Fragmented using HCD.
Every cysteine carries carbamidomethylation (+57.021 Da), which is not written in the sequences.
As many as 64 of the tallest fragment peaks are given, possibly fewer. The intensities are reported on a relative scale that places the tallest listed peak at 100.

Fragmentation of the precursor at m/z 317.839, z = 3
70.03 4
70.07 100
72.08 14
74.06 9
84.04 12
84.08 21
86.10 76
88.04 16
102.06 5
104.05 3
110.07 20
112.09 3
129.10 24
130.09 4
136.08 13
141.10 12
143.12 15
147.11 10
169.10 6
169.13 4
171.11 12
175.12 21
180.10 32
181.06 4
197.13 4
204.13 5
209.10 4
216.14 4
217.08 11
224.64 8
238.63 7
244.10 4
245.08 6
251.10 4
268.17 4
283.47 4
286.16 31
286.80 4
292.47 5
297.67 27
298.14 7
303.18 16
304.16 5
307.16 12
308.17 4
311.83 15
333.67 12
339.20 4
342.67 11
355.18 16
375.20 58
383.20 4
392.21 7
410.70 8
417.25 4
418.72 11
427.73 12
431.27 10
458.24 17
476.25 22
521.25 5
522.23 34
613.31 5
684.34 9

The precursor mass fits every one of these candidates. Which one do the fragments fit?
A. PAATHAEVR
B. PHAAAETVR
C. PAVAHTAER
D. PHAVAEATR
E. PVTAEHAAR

Option C, PAVAHTAER. The number of matched b and y ions is 4 for A, 2 for B, 14 for C, 4 for D and 3 for E.

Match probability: 99%
Fragment assignments: immonium P 70.07; immonium V 72.08; immonium T 74.06; immonium E-H2O 84.04; immonium E 102.06; immonium H 110.07; immonium R-NH3 112.09; a2+ 141.10; int. AV-CO 143.12; b2+ 169.10; int. AV 171.11; y1+ 175.12; int. AH 209.10; b5++ 238.63; b3+ 268.17; y2+ 304.16; y5++ 307.16; precursor-H2O+++ 311.83; y6-H2O++ 333.67; b4+ 339.20; y6++ 342.67; y3+ 375.20; y7-H2O++ 383.20; y7++ 392.21; y8-H2O++ 418.72; y8++ 427.73; y4-H2O+ 458.24; y4+ 476.25; y5+ 613.31; y6+ 684.34